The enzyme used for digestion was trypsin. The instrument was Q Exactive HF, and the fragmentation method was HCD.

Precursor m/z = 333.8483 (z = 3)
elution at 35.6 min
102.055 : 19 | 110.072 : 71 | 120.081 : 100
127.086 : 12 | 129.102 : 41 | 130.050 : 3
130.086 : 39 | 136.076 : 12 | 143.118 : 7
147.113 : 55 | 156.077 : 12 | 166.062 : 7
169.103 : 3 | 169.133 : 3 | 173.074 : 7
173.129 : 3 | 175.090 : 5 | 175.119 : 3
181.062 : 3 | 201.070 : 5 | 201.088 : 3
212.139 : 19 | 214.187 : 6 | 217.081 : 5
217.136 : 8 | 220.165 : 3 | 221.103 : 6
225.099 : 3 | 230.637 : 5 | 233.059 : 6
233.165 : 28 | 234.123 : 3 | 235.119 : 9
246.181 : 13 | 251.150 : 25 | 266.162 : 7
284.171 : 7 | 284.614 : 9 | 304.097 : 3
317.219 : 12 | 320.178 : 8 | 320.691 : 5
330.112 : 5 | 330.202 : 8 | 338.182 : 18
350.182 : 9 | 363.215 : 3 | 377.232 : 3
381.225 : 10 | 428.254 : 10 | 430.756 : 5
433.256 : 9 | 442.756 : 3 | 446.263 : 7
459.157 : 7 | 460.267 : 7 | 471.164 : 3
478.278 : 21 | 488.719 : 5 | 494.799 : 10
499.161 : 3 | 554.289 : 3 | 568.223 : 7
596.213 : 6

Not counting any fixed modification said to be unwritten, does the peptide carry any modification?
No reportable modification.

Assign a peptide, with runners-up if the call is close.
LHSLCEAVK (confidence 99%)

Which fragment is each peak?
147.113 (y1); 246.181 (y2); 317.219 (y3); 446.263 (y4); 251.150 (b2); 338.182 (b3); 129.102 (y1-H2O); 130.086 (y1-NH3); 428.254 (y4-H2O); 433.256 (b4-H2O); 304.097 (internal CEA); 102.055 (immonium E); 110.072 (immonium H)

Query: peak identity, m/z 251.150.
It is b2 at m/z 251.150: the first 2 residues (LH), charge 1+.

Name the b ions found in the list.
b2 and b3.